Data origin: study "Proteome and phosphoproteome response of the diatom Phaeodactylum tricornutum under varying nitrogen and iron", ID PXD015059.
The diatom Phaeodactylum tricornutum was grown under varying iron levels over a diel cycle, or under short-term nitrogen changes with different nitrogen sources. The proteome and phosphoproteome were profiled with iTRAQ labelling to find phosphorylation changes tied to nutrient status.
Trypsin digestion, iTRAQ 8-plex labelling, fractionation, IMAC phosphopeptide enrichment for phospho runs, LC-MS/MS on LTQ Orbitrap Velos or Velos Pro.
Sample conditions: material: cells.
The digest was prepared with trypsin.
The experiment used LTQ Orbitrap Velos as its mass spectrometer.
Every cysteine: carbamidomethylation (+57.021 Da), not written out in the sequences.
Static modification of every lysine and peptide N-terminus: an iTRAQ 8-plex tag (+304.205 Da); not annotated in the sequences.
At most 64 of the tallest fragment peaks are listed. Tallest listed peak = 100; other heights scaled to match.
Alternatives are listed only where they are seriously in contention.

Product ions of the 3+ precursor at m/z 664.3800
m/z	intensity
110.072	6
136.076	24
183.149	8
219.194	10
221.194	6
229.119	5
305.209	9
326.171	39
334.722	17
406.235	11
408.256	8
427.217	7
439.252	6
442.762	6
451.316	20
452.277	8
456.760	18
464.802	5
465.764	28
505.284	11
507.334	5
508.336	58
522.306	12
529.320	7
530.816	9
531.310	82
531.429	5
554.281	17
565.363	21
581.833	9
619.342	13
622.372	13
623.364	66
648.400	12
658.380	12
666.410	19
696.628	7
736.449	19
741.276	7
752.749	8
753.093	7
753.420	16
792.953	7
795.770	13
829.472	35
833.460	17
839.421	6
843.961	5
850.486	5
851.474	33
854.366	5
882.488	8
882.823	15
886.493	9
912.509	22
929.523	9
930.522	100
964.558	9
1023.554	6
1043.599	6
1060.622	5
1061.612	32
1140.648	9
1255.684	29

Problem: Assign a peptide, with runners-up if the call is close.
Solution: FITYTPLDLN(deam)GK - 99%

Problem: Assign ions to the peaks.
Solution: 451.316 y1, 508.336 y2, 623.364 y3, 736.449 y4, 851.474 y5, 964.558 y6, 1061.612 y7, 531.310 y7(2+), 581.833 y8(2+), 452.277 b1, 565.363 b2, 666.410 b3, 829.472 b4, 930.522 b5, 1140.648 b7, 1255.684 b8, 833.460 y5-H2O, 1043.599 y7-H2O, 522.306 y7-H2O(2+), 648.400 b3-H2O, 912.509 b5-H2O, 658.380 parent-H2O(3+), 229.119 internal LD, 326.171 internal PLD, 427.217 internal TPLD, 439.252 internal PLDL, 554.281 internal PLDLN(deam), 136.076 Imm-Y, 305.209 tag ion

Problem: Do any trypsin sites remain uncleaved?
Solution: There are none.

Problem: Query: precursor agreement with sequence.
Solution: Against the calculated m/z of 664.3818, the error is -2.8 ppm.

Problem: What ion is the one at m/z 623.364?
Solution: m/z 623.364 represents y3, namely the last 3 residues (NGK), charge 1+.

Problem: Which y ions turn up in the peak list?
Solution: y1, y2, y3, y4, y5, y6, y7 and y8.